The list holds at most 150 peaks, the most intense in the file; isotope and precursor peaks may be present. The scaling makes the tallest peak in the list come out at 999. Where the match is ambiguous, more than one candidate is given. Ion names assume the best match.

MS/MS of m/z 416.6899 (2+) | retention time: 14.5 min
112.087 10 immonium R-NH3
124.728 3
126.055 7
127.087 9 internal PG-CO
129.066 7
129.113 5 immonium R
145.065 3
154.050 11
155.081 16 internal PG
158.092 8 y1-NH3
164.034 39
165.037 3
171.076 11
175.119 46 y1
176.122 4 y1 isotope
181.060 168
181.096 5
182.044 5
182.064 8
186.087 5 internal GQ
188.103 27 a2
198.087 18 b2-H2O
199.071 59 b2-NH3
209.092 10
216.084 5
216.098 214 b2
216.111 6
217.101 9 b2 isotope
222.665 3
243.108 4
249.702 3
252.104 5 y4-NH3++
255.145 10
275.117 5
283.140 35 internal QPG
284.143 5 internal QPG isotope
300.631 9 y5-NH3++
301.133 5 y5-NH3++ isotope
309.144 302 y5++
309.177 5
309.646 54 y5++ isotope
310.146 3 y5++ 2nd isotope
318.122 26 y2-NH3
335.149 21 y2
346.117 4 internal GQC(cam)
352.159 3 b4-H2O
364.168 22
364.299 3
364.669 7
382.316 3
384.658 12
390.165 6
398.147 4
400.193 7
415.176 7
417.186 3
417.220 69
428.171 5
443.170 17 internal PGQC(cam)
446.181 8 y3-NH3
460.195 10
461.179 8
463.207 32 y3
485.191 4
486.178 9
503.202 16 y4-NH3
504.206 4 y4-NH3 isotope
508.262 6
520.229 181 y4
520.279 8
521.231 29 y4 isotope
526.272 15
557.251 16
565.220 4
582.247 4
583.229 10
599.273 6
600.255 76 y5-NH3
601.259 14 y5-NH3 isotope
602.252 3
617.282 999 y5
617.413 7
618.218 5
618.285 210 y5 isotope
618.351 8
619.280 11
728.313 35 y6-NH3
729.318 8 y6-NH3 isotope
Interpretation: SQPGQC(cam)R
Est. probability: 0.90
Modified residues: carbamidomethylation on C6 | Elemental formula: C31H53N13O12S | Mass error: -0.6 ppm | Matched intensity: 81% | Cleavages seen: 5 of 6 | Neutral mass: 831.365 Da | Order taken from the database: S1-Q2

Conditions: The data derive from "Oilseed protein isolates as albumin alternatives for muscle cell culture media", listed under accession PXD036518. Experimental condition: organism: Glycine max; material: soybean protein isolate; extract: alkaline extraction, acid precipitation, soluble at pH 7.2, ultrafiltration 3 kDa. Protein cleavage by trypsin. Acquired on Orbitrap Exploris 480 with HCD.